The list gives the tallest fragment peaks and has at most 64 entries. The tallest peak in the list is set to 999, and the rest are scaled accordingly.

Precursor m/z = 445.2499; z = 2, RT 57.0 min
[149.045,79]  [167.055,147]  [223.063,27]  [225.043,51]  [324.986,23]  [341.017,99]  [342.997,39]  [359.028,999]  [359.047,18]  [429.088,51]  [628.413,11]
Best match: TC(cam)LNLLR
Confidence: 60%
Lower-ranked matches: something unlisted (40%)
Precursor neutral mass: 888.485 Da
Assignments:
628.41 y5

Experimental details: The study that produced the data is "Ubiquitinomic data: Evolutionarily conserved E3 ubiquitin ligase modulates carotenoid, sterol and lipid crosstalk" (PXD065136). Sample organism: Phaffia rhodozyma. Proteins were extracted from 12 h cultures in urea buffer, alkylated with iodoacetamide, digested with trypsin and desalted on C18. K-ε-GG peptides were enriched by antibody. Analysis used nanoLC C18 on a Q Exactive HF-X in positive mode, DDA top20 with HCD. Conditions of this sample: strain: CBS 6938; genotype: wild type; material: cells; time: 12 h culture; extract: K-ε-GG ubiquitin remnant peptide enrichment. The enzyme used for digestion was trypsin. Recorded with HCD fragmentation (instrument: Q Exactive HF-X).